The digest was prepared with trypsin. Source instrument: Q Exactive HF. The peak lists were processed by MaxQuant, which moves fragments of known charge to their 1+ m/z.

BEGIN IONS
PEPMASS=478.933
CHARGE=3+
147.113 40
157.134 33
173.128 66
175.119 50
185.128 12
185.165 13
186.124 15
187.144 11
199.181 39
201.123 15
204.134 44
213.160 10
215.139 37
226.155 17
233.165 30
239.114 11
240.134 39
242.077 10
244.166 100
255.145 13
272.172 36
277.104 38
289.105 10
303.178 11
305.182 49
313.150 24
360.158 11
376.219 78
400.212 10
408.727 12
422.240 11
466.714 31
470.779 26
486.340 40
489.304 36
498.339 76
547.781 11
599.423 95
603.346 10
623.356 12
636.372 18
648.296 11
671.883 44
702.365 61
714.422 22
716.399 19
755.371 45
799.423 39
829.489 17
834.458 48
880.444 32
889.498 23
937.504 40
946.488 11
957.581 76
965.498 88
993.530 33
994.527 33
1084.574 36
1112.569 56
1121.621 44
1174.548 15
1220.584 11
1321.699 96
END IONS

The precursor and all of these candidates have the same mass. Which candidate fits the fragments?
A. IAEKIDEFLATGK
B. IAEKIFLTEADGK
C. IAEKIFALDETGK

A.

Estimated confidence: 0.99
Fragment ions: 147.113 y1, 204.134 y2, 305.182 y3, 376.219 y4, 489.304 y5, 636.372 y6, 880.444 y8, 993.530 y9, 1121.621 y10, 1321.699 y12, 185.128 b2, 799.423 b7, 400.212 b7++, 946.488 b8, 186.124 y2-H2O, 157.134 a2, 994.527 y9 isotope